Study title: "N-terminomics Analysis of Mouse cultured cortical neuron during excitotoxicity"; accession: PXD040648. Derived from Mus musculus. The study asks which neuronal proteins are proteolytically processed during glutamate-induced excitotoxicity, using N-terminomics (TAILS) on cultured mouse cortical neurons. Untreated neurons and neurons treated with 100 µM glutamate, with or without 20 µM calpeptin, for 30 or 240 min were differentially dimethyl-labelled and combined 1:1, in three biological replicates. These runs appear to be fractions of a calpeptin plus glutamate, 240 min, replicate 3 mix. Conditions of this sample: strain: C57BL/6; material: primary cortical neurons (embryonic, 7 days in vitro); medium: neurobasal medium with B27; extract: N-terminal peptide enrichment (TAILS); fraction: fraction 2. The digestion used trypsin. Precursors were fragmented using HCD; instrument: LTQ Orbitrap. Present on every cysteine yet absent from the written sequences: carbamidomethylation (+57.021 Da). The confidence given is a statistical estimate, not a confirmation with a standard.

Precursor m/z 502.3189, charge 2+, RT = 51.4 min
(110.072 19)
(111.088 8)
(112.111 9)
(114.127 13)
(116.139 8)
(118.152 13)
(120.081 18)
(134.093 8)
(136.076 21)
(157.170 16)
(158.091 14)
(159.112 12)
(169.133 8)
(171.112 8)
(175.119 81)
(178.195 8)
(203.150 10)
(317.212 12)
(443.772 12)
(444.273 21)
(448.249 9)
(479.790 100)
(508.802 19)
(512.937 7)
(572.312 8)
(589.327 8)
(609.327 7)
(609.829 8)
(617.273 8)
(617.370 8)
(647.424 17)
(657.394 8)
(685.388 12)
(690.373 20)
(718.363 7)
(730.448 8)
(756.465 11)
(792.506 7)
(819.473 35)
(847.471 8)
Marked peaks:
  175.12 y1
  647.42 y5
  819.47 y7
  617.37 b5
  730.45 b6
  158.09 y1-NH3
  157.17 a1
  120.08 immonium F
Peptide call: [Dimethyl]-K[Dimethyl]GDIFLVR
ID confidence: 90%
Modified residues: dimethylation on the N-terminus and dimethylation on K1
Elemental formula: C48H82N12O11
Calculated mass: 1002.6226 Da
Error: +0.6 ppm
Organism: Mus musculus
Neutral mass: 1002.623 Da
Residues whose order the peaks leave open: G2-D3, I4-F5